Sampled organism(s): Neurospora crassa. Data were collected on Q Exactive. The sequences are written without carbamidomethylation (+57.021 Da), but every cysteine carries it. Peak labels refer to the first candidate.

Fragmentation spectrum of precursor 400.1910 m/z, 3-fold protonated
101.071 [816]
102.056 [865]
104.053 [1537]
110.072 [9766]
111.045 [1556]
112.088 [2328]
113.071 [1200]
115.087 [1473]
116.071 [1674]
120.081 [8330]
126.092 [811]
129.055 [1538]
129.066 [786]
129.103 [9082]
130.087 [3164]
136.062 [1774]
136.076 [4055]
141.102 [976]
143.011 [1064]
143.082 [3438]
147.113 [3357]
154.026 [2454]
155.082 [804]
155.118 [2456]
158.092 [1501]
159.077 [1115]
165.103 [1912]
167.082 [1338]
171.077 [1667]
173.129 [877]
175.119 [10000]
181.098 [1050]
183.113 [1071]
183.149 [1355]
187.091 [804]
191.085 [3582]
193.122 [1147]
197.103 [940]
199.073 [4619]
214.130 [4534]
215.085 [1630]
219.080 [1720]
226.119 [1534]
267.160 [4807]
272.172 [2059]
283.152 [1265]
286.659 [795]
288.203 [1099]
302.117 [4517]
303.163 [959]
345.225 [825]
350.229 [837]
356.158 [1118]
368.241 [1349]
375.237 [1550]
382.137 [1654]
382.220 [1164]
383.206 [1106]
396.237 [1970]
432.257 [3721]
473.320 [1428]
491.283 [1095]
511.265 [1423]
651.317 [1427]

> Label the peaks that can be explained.
y1 +R (175.119); y2 +I (288.203); y3 +S (375.237); y4 +G (432.257); y5^2 +T (267.160); b2 +RG (214.130); y1-NH3 (158.092); y6-H2O^2 (286.659); b2-NH3 (197.103); b3-H3PO4 (283.152); b4-H3PO4 (396.237); b5-H3PO4 (511.265); imm R-NH3 (112.088)

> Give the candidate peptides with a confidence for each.
1) RGS(+79.97)LDGTGSIR	very likely, 95%

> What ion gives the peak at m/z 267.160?
m/z 267.160 is y5^2: the last 5 residues (TGSIR), charge 2+.

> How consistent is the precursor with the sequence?
The m/z calculates to 400.1907, so the error is +0.7 ppm.

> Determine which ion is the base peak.
m/z 175.119 is labelled y1, which refers to the last residue (R), charge 1+.

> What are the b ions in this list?
b2.